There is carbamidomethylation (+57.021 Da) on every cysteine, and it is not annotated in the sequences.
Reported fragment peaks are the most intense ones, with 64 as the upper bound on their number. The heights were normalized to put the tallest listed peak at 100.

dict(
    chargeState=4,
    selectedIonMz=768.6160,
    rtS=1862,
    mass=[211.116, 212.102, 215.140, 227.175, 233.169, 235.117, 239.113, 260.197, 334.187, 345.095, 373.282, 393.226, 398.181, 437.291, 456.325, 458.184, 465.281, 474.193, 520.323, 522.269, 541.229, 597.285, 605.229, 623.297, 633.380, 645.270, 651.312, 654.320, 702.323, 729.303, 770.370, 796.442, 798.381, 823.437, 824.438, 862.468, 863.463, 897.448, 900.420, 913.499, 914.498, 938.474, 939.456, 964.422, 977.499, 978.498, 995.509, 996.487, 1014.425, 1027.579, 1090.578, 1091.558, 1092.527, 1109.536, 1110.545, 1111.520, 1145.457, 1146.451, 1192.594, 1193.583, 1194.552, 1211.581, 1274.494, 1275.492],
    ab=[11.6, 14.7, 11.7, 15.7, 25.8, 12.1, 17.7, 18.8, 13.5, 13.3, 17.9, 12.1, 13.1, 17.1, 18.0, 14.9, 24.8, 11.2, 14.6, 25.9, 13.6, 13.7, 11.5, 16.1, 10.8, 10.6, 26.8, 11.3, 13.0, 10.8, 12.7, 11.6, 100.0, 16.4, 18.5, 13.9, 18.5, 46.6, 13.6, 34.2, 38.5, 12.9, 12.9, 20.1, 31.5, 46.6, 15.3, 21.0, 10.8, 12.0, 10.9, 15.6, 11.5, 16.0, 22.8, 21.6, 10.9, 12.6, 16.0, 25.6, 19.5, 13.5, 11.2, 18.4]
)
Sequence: LM[Oxidation]HPQPEDPAKESVQDENLVFEEFAR (prob. 90%)
Molecular formula: C134H203N35O46S
Monoisotopic mass: 3070.4342 Da
Precursor mass error: +0.2 ppm
Matched intensity: 23%
Bonds covered: 7 of 25
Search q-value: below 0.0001
Protein match: S-arrestin (Sag, P20443)
Position in protein: 356-381
Precursor neutral mass: 3070.435 Da
Residues the ladder does not order: L1-Q5, P6-D8, P9-L19, F24-R26
Peaks accounted for:
mz,ion
334.19,b3-CH4SO+
393.23,y3+
522.27,y4+
623.30,b5+
651.31,y5+
798.38,y6+
897.45,y7+
900.42,b8-CH4SO+
964.42,b8+
Apparently also in the isolation window: IITHPNFNGNTLDNDIM[Oxidation]LIK (3+, m/z 767.06): b2+ 227.18, y2+ 260.20, y3+ 373.28, b4+ 465.28, y7+ 862.47, y8+ 977.50, y9+ 1090.58

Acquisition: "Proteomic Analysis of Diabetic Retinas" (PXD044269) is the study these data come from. organism=Mus musculus. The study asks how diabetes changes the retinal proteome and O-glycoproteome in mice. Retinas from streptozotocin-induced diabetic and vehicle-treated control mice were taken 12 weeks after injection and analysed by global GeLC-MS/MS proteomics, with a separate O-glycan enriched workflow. For digestion, trypsin was used. Tandem mass spectra were obtained on LTQ Orbitrap Velos by means of HCD fragmentation.